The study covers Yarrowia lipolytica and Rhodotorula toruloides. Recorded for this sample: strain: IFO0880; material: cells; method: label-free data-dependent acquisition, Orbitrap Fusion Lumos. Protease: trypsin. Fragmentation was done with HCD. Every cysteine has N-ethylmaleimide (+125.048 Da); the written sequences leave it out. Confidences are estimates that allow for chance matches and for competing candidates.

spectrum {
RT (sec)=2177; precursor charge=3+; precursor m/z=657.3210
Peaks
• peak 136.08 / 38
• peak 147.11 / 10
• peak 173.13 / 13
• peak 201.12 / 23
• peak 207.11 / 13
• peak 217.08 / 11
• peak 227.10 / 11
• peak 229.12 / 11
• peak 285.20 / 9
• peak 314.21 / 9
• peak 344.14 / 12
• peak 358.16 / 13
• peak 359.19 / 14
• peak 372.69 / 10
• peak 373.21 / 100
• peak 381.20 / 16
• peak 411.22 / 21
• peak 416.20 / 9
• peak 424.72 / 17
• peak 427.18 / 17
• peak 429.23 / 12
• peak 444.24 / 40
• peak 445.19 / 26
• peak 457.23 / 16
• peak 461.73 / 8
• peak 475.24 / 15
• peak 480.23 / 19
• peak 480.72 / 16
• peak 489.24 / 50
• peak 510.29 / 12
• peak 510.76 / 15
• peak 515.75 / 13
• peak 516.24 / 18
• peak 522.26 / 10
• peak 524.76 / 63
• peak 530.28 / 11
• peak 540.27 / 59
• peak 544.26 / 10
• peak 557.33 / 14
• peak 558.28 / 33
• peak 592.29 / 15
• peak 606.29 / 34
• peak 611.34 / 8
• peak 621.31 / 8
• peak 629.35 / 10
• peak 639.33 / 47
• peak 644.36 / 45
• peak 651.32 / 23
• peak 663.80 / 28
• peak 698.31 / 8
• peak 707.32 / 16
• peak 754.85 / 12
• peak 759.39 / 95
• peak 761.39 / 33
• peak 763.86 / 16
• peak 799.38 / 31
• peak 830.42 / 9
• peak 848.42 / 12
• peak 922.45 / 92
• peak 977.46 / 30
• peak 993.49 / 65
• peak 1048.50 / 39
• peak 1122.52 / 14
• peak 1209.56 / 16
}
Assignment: KRPSYESEAYDSLAPEK 0.99
Error: -0.9 ppm
Bonds covered: 11 of 16
Measured neutral mass: 1968.941 Da
Explained peaks: 373.21 -> y3, 759.39 -> y7, 922.45 -> y8, 993.49 -> y9, 524.76 -> b9 2+, 489.24 -> b8 2+, 644.36 -> y6, 444.24 -> y4, 1048.50 -> b9, 136.08 -> Imm-Y, 606.29 -> b10 2+, 761.39 -> b6, 799.38 -> b14 2+, 977.46 -> b8, 663.80 -> b11 2+, 201.12 -> int SL, 651.32 -> prec-H2O 3+, 411.22 -> int LAPE, 480.23 -> b8-H2O 2+, 516.24 -> b9-NH3 2+, 424.72 -> b7 2+, 480.72 -> b8-NH3 2+, 381.20 -> b6 2+, 763.86 -> b13 2+, 1209.56 -> y11, 707.32 -> b12 2+, 1122.52 -> y10, 557.33 -> y5, 515.75 -> b9-H2O 2+, 173.13 -> int SL-CO, 754.85 -> b13-H2O 2+, 848.42 -> b7, 227.10 -> int PE, 217.08 -> int ES, 147.11 -> y1, 372.69 -> b6-NH3 2+, 830.42 -> b7-H2O, 285.20 -> b2, 416.20 -> b7-NH3 2+, 461.73 -> y8 2+, 698.31 -> b12-H2O 2+